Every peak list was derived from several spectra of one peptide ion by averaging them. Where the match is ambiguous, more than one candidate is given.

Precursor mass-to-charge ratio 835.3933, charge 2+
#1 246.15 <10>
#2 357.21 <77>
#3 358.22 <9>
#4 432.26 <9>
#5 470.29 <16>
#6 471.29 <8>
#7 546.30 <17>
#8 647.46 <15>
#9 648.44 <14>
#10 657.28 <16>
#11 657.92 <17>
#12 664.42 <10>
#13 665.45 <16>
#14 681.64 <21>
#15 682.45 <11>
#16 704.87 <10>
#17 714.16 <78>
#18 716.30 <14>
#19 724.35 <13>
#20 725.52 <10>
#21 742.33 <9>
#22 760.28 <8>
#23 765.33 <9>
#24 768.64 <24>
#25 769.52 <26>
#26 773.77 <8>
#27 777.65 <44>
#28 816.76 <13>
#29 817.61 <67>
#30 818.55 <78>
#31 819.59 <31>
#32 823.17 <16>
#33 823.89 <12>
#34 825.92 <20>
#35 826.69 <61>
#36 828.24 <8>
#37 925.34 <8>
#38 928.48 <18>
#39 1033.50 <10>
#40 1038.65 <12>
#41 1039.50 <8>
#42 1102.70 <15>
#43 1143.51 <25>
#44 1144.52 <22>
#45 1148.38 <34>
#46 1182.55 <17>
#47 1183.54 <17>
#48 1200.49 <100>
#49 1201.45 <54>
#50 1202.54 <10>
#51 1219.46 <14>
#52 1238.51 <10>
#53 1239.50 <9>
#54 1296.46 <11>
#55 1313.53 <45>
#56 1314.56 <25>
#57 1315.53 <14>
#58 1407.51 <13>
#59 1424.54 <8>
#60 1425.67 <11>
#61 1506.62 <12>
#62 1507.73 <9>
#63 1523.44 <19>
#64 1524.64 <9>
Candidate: NEILGSQNS[Phospho]TNSVVK
Est. probability: 95%
PTMs: phosphorylation on S9; Monoisotopic mass: 1668.7720 Da; Bonds covered: 9 of 14
Peak annotations:
m/z 246.15: y2
m/z 432.26: y4
m/z 546.30: y5
m/z 647.46: y6
m/z 928.48: y8
m/z 1143.51: y10
m/z 1200.49: y11
m/z 1313.53: y12
m/z 657.28: y12²⁺
m/z 714.16: y13²⁺
m/z 357.21: b3
m/z 470.29: b4
m/z 742.33: b7
m/z 1238.51: b11
m/z 1424.54: b13
m/z 716.30: y7-H3PO4
m/z 1102.70: y11-H3PO4
m/z 1182.55: y11-H2O
m/z 1183.54: y11-NH3
m/z 724.35: b7-H2O
m/z 925.34: b9-H3PO4
m/z 1407.51: b13-NH3
m/z 1425.67: b14-H3PO4
m/z 1506.62: b14-NH3
m/z 826.69: p-H2O²⁺
m/z 358.22: b3+i
m/z 1144.52: y10+i
m/z 1201.45: y11+i
m/z 1239.50: b11+i
m/z 1314.56: y12+i
m/z 1507.73: b14-NH3+i

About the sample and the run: The sample comes from Plasmodium falciparum. Fragmentation by CID. Fragments were measured at unit resolution, so match them within 0.5 m/z.